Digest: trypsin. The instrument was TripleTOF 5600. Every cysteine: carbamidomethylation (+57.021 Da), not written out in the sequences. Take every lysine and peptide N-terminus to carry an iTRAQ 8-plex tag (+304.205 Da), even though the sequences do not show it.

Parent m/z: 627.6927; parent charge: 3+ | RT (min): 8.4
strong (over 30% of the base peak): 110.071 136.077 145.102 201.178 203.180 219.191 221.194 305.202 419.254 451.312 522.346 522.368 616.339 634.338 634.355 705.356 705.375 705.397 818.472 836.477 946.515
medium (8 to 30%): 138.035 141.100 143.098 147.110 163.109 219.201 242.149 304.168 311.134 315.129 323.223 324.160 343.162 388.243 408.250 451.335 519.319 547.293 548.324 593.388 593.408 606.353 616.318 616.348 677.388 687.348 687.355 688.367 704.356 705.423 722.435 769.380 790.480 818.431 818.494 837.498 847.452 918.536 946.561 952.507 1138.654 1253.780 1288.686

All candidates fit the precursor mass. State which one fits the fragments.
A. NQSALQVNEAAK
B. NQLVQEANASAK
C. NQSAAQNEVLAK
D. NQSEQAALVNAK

Final answer: A, NQSALQVNEAAK. Series b and y, matched ions: 11 for A, 4 for B, 5 for C and 4 for D.

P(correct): 0.99
Annotated peaks: 705.375 b4, 419.254 b1, 451.312 y1, 818.472 b5, 705.397 y4-NH3, 946.515 b6, 522.346 y2, 616.339 b3-H2O, 634.338 b3, 836.477 y5, 593.388 y3, 315.129 int(NEA), 722.435 y4, 519.319 a2, 677.388 a4, 918.536 y6-NH3, 688.367 b4-NH3, 687.355 b4-H2O, 1288.686 b9, 606.353 a3